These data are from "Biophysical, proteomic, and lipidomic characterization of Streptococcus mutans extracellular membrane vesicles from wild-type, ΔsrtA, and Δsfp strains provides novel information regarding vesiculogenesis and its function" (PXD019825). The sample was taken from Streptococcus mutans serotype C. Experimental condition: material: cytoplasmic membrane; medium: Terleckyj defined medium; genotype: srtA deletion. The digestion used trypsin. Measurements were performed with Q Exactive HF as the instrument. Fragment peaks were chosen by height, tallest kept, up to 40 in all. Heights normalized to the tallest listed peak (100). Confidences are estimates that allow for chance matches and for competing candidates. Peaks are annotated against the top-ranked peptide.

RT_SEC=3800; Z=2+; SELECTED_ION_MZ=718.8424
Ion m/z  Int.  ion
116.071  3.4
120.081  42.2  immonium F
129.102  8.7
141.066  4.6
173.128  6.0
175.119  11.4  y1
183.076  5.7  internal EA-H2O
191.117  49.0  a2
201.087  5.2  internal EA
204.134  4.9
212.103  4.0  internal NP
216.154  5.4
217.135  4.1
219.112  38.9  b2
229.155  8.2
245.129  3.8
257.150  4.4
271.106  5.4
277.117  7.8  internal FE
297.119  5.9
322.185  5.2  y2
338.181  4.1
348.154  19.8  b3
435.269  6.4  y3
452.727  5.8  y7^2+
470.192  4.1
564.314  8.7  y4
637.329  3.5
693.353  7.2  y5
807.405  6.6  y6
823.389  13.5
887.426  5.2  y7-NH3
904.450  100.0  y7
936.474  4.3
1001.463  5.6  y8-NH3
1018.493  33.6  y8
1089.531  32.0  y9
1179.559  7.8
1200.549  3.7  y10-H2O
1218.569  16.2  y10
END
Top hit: AFEANPNEELFR
Certainty: 0.99
Calculated mass: 1435.6732 Da
Intensity explained: 80%
Backbone bonds with an ion: 10 of 11
Species: Streptococcus mutans